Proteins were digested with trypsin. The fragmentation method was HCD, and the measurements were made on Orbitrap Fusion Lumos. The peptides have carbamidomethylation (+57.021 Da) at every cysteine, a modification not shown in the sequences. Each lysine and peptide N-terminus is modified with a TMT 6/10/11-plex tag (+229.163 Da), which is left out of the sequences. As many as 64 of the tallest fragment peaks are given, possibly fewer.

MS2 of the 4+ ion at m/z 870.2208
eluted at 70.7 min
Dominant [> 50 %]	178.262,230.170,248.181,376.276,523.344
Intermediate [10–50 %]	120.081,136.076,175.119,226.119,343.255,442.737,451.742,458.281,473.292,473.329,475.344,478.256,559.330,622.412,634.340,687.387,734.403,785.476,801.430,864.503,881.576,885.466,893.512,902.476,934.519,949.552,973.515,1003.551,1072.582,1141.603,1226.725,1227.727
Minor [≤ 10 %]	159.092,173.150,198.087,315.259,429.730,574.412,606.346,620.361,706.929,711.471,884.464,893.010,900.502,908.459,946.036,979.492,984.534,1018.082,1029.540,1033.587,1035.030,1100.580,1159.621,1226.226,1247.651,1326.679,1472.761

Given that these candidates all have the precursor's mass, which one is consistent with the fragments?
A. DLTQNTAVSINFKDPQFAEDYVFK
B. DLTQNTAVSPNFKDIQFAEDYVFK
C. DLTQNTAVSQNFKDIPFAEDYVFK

Answer: A

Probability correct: 0.98
Assignments: 120.081 imm(F), 136.076 imm(Y), 226.119 PQ internal, 230.170 whole tag, 376.276 y1, 458.281 b2, 473.292 KD internal, 523.344 y2, 559.330 b3, 620.361 FKD internal, 622.412 y3, 687.387 b4, 734.403 NFKD internal, 785.476 y4, 801.430 b5, 884.464 b6-H2O, 900.502 y5, 902.476 b6, 946.036 b13++, 973.515 b7, 1003.551 b14++, 1029.540 y6, 1072.582 b8, 1100.580 y7, 1141.603 b9-H2O, 1159.621 b9, 1247.651 y8, 1472.761 y10